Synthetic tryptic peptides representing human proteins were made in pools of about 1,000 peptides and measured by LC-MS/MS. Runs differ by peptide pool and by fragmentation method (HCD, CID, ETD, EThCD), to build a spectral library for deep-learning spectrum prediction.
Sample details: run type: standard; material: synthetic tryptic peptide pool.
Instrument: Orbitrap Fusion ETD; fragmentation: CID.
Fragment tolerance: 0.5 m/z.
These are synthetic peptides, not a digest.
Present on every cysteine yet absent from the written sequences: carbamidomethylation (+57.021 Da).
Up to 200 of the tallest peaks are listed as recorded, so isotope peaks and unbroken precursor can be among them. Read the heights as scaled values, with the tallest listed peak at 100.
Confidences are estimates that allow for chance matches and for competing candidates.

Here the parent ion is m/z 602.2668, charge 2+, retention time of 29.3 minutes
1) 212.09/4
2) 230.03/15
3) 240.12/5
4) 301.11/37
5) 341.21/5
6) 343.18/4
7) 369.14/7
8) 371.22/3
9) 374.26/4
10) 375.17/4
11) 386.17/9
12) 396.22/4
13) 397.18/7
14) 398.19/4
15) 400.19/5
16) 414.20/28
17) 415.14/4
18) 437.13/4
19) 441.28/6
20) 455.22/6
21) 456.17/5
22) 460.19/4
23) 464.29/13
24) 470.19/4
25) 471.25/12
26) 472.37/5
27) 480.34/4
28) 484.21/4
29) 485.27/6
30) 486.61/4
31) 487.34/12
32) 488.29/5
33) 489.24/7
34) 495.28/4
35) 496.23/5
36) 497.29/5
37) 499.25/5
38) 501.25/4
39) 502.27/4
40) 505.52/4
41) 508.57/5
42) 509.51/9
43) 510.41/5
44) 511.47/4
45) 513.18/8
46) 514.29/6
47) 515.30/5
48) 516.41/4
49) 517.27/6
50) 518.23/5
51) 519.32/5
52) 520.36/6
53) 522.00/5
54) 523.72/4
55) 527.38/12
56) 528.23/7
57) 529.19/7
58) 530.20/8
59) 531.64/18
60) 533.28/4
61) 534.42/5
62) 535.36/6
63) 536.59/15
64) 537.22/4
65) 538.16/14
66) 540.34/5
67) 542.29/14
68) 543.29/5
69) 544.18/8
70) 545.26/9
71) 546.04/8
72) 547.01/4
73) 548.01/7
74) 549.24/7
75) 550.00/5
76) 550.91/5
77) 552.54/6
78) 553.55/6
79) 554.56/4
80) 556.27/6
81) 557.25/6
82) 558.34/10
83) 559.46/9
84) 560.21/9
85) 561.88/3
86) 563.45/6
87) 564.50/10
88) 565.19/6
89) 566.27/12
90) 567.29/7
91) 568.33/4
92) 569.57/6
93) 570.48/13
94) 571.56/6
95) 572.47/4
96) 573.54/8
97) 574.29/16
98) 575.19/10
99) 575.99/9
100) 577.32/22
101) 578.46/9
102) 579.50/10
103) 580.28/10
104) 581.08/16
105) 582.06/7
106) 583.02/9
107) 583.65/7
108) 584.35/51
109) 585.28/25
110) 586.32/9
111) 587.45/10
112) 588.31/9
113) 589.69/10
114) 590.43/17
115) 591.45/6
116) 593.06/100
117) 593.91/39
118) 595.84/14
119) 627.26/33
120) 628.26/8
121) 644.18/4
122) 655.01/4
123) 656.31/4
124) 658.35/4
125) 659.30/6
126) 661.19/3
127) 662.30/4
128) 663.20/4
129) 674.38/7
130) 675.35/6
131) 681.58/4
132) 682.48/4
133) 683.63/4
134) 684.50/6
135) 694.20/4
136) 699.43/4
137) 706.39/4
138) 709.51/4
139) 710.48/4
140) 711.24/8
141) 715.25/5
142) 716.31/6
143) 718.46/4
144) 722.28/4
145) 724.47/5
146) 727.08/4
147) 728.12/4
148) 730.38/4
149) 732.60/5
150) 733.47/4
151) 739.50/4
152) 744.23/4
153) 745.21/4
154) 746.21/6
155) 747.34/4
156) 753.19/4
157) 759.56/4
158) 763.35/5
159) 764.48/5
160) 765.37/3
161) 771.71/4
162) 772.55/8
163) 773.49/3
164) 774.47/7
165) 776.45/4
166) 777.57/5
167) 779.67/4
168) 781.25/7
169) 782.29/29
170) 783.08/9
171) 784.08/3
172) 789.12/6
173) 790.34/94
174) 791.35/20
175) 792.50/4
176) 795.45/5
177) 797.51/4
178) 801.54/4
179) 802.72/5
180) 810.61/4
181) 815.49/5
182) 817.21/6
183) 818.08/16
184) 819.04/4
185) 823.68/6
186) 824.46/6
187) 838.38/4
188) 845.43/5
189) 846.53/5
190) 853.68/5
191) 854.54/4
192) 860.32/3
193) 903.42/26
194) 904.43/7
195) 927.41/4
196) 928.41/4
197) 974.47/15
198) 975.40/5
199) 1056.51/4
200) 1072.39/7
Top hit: DNAIYGEHGDL
Certainty: 99%
Mods: none; Formula: C51H74N14O20; Calculated mass: 1202.5204 Da; Explained intensity: 28%; Bond coverage: 6 of 10; Neutral mass: 1202.519 Da; Order not fixed by the main ion series: D1-N2, G6-E7, H8-D10
Labelled peaks:
m/z 212.09: b2-H2O
m/z 230.03: b2
m/z 301.11: b3
m/z 386.17: a4
m/z 396.22: b4-H2O
m/z 397.18: b4-NH3
m/z 414.20: b4
m/z 415.14: b4 13C
m/z 441.28: y4
m/z 560.21: b5-NH3
m/z 577.32: b5
m/z 578.46: b5 13C
m/z 593.06: parent-H2O^2
m/z 627.26: y6
m/z 628.26: y6 13C
m/z 763.35: b7
m/z 790.34: y7
m/z 791.35: y7 13C
m/z 903.42: y8
m/z 904.43: y8 13C
m/z 974.47: y9
m/z 975.40: y9 13C
m/z 1072.39: b10